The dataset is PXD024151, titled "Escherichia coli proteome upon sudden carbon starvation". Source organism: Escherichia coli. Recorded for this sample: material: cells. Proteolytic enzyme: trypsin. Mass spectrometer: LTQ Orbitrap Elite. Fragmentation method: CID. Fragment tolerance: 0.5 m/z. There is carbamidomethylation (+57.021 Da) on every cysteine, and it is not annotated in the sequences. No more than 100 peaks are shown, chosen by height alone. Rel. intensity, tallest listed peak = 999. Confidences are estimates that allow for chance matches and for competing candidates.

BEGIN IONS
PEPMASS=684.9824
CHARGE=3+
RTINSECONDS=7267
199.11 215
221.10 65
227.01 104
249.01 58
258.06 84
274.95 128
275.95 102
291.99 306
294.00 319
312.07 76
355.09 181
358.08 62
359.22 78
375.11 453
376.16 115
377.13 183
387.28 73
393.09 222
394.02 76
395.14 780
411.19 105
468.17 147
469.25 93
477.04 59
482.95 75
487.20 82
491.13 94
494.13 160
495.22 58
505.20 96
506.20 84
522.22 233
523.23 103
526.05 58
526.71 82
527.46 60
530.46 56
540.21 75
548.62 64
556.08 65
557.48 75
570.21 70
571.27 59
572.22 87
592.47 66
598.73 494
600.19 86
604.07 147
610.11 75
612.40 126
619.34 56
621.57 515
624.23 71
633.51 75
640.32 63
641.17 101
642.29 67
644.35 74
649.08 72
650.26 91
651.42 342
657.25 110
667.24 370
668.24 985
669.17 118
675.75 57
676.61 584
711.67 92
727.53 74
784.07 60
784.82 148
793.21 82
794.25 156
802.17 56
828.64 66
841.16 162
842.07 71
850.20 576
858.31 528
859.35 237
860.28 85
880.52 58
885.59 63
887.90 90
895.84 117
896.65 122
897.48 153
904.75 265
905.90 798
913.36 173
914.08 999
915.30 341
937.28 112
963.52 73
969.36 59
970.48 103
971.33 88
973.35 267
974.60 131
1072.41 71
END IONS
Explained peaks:
294.00  y2
395.14  y3
523.23  y4
858.31  y7
973.35  y8
487.20  y8++
1072.41  y9
793.21  y13++
850.20  y14++
914.08  y15++
970.48  y16++
227.01  b2
355.09  b3
468.17  b4
491.13  b8++
598.73  b10++
377.13  y3-H2O
505.20  y4-H2O
668.24  y5-H2O
199.11  a2
669.17  y5-H2O iso1
859.35  y7 iso1
Possible peptides:
#1 LIQLMNETVDGDYQTFK with a calcium ion in place of two protons (+37.947 Da) (unlocalised) [0.90]
Species: Escherichia coli; Observed mass: 2051.925 Da